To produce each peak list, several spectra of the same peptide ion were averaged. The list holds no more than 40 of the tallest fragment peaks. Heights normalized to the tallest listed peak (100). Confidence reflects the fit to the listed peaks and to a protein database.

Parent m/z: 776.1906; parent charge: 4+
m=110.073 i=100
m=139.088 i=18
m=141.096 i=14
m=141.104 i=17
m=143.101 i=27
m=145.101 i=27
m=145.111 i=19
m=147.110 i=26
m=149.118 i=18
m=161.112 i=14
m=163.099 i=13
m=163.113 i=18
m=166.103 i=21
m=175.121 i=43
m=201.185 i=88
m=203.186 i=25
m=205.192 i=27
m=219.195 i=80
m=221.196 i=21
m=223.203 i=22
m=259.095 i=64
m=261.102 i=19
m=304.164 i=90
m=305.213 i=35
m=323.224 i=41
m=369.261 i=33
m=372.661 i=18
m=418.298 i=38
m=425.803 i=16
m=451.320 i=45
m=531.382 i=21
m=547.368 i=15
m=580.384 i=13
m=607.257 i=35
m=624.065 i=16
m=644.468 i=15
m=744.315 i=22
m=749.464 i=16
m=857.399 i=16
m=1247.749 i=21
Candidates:
  [+304.2054]-K[+304.2054]LPK[+304.2054]PYVMLFDLHGMDER | near certain
Mods: an iTRAQ 8-plex tag on the N-terminus, an iTRAQ 8-plex tag on K1 and an iTRAQ 8-plex tag on K4 | Theoretical neutral mass: 3100.7334 Da | Explained intensity: 37% | Bonds covered: 10 of 17 | Protein match: NADH-quinone oxidoreductase subunit C/D (nuoC, P33599) | Residues: 62-79 | Organism: Escherichia coli
Fragment annotation: 175.121 (y1), 304.164 (y2), 607.257 (y5), 744.315 (y6), 372.661 (y6^2+), 857.399 (y7), 369.261 (b1^2+), 425.803 (b2^2+), 547.368 (b6^3+), 580.384 (b7^3+), 624.065 (b8^3+), 110.073 (immonium H), 305.213 (intact tag)

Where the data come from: Source species: Escherichia coli. The technique used to fragment the peptides was HCD.